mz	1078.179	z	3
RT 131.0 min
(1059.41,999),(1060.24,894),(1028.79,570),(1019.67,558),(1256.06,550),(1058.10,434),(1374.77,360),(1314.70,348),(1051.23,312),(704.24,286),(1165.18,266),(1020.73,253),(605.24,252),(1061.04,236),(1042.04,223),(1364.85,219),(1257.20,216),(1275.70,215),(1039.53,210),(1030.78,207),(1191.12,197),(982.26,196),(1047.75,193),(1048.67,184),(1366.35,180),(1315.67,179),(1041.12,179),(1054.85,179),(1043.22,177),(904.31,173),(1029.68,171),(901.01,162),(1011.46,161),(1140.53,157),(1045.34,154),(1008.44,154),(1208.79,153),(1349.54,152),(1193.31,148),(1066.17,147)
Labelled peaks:
| m/z | ion |
|---|---|
| 605.24 | y5 |
| 704.24 | y6 +V |
| 904.31 | y8 +TV |
| 1275.70 | y12 |
| 1008.44 | b17++ |
| 1051.23 | b18++ +S |
| 1165.18 | b20++ +QV |
| 1314.70 | b23++ +TVV |
| 1256.06 | b22-H2O++ |
Call: NPNAVVTLENWQFEEWGSQVTVVSSDMR[Label:13C(6)15N(4)] 0.60
Observed mass: 3231.515 Da

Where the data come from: Sample from Homo sapiens. Recorded for this sample: strain: HEK293; material: cells; genotype: stable BZW2 expression; extract: anti-FLAG immunoprecipitation. Proteolytic enzyme: trypsin. Fragmentation by CID; spectra measured on Orbitrap Fusion. Expect fragment mass errors of up to 0.5 m/z.